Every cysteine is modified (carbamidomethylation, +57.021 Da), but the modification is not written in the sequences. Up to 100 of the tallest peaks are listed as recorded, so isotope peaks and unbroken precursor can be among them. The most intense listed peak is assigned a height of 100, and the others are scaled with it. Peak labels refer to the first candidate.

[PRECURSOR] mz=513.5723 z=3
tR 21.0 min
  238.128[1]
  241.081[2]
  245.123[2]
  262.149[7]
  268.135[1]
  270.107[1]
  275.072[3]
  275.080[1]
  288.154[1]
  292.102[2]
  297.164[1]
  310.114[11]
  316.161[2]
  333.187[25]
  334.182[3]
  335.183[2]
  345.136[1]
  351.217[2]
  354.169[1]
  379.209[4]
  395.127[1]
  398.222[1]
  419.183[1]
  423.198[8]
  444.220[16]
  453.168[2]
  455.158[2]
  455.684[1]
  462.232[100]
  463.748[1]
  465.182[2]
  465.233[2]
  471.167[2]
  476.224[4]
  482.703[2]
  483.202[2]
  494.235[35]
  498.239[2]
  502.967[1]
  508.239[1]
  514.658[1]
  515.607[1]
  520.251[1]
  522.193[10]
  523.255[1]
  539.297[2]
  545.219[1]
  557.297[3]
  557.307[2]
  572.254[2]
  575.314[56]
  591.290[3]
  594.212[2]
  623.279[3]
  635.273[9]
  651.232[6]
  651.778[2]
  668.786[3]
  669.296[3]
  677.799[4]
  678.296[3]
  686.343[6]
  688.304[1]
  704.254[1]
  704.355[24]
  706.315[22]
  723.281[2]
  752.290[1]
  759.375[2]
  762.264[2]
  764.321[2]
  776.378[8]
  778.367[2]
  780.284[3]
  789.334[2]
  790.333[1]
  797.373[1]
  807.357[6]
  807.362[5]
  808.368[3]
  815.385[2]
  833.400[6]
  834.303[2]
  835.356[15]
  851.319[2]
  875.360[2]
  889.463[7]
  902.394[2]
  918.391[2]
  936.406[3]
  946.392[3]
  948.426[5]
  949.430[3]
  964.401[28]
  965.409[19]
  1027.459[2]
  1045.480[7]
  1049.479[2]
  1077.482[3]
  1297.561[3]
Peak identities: 462.232 = y4, 575.314 = y5, 494.235 = b5, 964.401 = b9, 333.187 = y3, 704.355 = y6, 706.315 = b7, 965.409 = b9 13C, 444.220 = y4-18, 835.356 = b8, 310.114 = int. GHD, 423.198 = int. IGHD, 262.149 = y2, 1045.480 = y9, 686.343 = y6-18, 833.400 = y7, 948.426 = y8, 807.362 = a8, 677.799 = y12^2, 379.209 = b4, 476.224 = b5-18, 946.392 = b9-18, 808.368 = a8 13C, 949.430 = y8 13C, 668.786 = y12-18^2, 1297.561 = y11, 591.290 = b6, 936.406 = a9, 678.296 = y12^2 13C, 1077.482 = b10, 316.161 = y3-17, 815.385 = y7-18, 483.202 = b9^2 13C, 557.307 = y5-18, 482.703 = b9^2, 1027.459 = y9-18, 245.123 = y2-17, 688.304 = b7-18
Proposed sequence: AIGHDPDEEIEASR
Estimated confidence: confident, 99%
Next best: -
Calculated mass: 1537.7009 Da
Intensity explained: 76%
Backbone bonds with an ion: 11 of 13
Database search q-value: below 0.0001
Source protein: Sec-independent protein translocase protein TatC (tatC, A0A0H3CB23)
Residues: 4-17
Taxon: Caulobacter vibrioides
Stretches of unproven order: A1-I2, S13-R14

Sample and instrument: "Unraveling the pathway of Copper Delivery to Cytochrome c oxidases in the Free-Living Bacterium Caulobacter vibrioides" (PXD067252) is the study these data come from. Organism(s): Caulobacter vibrioides NA1000. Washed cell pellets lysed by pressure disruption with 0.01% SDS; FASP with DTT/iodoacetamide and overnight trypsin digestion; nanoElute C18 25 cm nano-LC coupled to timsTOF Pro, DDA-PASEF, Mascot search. Recorded for this sample: strain: NA1000; material: whole cells. Enzyme used for proteolysis: trypsin. Instrument of acquisition: timsTOF Pro.